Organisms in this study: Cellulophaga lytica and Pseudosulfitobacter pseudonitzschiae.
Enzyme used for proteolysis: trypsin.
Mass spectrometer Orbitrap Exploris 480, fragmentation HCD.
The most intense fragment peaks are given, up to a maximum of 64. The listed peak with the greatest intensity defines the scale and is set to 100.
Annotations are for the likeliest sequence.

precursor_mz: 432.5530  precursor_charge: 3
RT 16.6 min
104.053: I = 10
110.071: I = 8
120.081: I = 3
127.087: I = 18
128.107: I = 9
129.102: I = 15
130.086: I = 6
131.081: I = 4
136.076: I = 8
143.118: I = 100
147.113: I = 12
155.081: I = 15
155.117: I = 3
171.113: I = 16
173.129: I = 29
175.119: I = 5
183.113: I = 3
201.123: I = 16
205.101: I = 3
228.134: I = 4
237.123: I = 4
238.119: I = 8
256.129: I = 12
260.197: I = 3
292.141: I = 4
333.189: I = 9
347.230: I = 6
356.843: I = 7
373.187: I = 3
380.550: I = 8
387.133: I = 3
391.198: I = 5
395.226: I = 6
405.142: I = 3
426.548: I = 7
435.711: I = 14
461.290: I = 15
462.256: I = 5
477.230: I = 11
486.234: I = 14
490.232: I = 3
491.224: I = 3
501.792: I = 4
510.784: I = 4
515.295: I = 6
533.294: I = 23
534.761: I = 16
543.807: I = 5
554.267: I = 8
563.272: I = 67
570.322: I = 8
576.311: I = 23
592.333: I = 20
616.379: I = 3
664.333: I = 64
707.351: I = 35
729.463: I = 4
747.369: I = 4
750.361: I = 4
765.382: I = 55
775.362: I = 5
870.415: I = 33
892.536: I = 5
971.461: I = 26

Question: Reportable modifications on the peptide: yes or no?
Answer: The answer is no.

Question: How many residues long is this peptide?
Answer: Length: 12 residues.

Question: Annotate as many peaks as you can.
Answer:
- y1, 175.119
- y3, 333.189
- y5, 576.311
- y6, 707.351
- y7, 870.415
- y7++, 435.711
- y8, 971.461
- y8++, 486.234
- y9++, 534.761
- y9+++, 356.843
- y10++, 563.272
- b2, 171.113
- b3, 228.134
- y8-H2O++, 477.230
- y10-H2O++, 554.267
- a2, 143.118
- parent-H2O+++, 426.548
- GP-CO internal, 127.087
- GP internal, 155.081
- GPT-H2O internal, 238.119
- GPT internal, 256.129
- M immonium, 104.053
- Y immonium, 136.076

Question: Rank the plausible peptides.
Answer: GIGPTYMDKTGR
Estimated probability: 99%
Probable co-eluting peptide: VTMADSIK [z=2] - y1 147.113, b2 201.123, y2 260.197, y3 347.230, y4 462.256, y5 533.294, y6 664.333, y7 765.382